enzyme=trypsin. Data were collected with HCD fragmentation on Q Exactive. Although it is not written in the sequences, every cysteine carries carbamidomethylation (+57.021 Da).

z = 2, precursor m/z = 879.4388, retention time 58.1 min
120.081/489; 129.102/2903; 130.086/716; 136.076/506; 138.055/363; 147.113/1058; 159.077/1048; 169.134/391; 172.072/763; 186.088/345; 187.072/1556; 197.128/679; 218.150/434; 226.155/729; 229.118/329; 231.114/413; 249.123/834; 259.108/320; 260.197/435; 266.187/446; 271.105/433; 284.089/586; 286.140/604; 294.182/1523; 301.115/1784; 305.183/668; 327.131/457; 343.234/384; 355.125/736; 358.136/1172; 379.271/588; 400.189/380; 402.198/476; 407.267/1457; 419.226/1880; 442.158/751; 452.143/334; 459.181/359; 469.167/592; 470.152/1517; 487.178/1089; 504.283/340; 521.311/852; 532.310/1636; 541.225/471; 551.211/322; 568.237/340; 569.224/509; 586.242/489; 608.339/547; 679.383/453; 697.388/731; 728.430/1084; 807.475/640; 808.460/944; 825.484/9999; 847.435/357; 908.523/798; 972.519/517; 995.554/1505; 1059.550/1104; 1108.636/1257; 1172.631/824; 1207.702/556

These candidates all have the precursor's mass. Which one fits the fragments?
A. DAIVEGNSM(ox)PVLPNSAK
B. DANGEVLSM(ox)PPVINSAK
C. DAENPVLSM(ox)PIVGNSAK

Answer: B (DANGEVLSM(ox)PPVINSAK). Ion matches (b and y): 9 for A, 15 for B and 5 for C.

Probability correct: 99%
Fragment matches:
y1+	147.113
y2+	218.150
y3+	305.183
y4+	419.226
y5+	532.310
y7+	728.430
y8+	825.484
y9+	972.519
y10+	1059.550
y11+	1172.631
b2+	187.072
b3+	301.115
b4+	358.136
b5+	487.178
b6+	586.242
y1-H2O+	129.102
y1-NH3+	130.086
y4-NH3+	402.198
y8-H2O+	807.475
y8-NH3+	808.460
y9-CH4SO+	908.523
y10-CH4SO+	995.554
y11-CH4SO+	1108.636
y12-CH4SO+	1207.702
b3-NH3+	284.089
b5-H2O+	469.167
b5-NH3+	470.152
b6-H2O+	568.237
b6-NH3+	569.224
a2+	159.077
a5+	459.181
int. PV-CO	169.134
int. NG	172.072
int. AN	186.088
int. PV	197.128
int. EV	229.118
int. GEV	286.140
int. PPV	294.182
int. PPVI	407.267
int. PPVIN	521.311
int. PPVINS	608.339